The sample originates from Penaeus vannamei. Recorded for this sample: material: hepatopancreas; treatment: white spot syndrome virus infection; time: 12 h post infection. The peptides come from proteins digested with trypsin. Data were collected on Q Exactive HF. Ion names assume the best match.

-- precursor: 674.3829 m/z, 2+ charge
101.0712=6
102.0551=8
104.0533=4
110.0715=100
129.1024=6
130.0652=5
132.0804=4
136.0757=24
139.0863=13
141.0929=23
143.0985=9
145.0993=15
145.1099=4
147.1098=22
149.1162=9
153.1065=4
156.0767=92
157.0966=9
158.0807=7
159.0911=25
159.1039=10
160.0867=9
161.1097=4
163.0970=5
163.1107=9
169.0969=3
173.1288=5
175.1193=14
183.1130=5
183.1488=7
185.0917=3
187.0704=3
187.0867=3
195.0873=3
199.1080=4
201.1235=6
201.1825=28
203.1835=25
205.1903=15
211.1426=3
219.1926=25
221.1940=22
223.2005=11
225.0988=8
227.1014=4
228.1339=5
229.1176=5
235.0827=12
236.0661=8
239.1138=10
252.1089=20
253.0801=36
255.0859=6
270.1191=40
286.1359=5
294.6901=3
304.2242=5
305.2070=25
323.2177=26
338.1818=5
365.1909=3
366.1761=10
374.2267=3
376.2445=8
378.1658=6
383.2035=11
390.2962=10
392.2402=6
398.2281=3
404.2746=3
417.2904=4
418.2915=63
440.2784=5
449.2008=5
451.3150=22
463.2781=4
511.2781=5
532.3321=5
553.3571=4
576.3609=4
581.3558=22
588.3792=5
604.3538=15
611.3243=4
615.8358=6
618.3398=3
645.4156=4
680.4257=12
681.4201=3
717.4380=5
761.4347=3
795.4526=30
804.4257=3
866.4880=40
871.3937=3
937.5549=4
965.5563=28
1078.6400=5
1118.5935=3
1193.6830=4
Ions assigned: y1 156.0767, y2 270.1191, y3 383.2035, b1 418.2915, b2 581.3558, b3 680.4257, b4 795.4526, b5 866.4880, b6 965.5563, b7 1078.6400, y2-H2O 252.1089, y3-H2O 365.1909, y3-NH3 366.1761, a1 390.2962, a2 553.3571, internal-DA 187.0704, internal-IN 228.1339, internal-VDA 286.1359, internal-YVD 378.1658, internal-YVDA 449.2008, imm(H) 110.0715, imm(Y) 136.0757
Plausible peptides:
* (+304.21)-IYVDAVINH	99%
Mods: an iTRAQ 8-plex tag on the N-terminus
Formula: C55[13C]7H98N15[15N]O17
Precursor error: +0.8 ppm
Intensity explained: 44%
Backbone bonds with an ion: 8 of 8
Neutral mass: 1346.751 Da
Specificity: one end was not made by the enzyme
Order not fixed by the main ion series: none